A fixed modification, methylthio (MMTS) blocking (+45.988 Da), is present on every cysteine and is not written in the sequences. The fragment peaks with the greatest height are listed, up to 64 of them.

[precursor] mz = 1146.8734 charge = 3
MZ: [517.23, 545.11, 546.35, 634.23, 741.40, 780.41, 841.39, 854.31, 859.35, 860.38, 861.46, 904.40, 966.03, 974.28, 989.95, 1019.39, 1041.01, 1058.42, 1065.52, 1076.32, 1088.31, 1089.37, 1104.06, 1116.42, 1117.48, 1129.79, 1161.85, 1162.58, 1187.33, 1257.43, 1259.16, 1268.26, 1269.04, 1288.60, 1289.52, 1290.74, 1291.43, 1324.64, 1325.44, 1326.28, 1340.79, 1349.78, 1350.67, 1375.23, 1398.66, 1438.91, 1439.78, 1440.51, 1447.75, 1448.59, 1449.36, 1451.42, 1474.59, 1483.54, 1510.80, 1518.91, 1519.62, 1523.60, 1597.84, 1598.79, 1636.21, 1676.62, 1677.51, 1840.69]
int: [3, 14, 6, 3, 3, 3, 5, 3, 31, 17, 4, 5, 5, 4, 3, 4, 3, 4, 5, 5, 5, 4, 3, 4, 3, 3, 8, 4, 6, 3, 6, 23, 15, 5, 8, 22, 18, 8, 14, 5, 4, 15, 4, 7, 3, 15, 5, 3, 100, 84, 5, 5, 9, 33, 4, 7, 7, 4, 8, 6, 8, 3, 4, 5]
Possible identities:
#1 APAYAAPVYPDAHPAYNFAYTVNDPHTYDVK - secure, 98%
Formula: C161H220N38O47
Theoretical neutral mass: 3437.5993 Da
Intensity explained: 51%
Bond coverage: 10 of 30
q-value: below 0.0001
From protein: Cuticle protein (BEMITA_LOCUS4216, A0A9P0FZX9)
Residues: 119-149
Taxon: Bemisia tabaci
Ions assigned: {"517.23": "a6", "545.11": "b6", "741.40": "b8", "841.39": "y7-H2O", "859.35": "y7", "860.38": "y7 13C", "904.40": "b9", "1088.31": "y9", "1089.37": "y9 13C", "1116.42": "b11", "1117.48": "b11 13C", "1161.85": "y20^2", "1268.26": "y22^2", "1288.60": "y11", "1290.74": "b24^2", "1324.64": "b13", "1349.78": "y23^2", "1438.91": "y25-H2O^2", "1447.75": "y25^2", "1483.54": "y26^2", "1518.91": "y27^2"}

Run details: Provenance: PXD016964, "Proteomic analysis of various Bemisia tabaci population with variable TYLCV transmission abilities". The sample derives from Bemisia tabaci. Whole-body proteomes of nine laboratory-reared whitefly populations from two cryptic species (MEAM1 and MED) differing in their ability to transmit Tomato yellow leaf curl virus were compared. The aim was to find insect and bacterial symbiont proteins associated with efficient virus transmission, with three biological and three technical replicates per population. Sample details: material: whole adult insects; medium: cotton seedlings. Protein digestion was performed with trypsin. The mass spectrometer was LTQ Orbitrap Velos. Expect fragment mass errors of up to 0.5 m/z.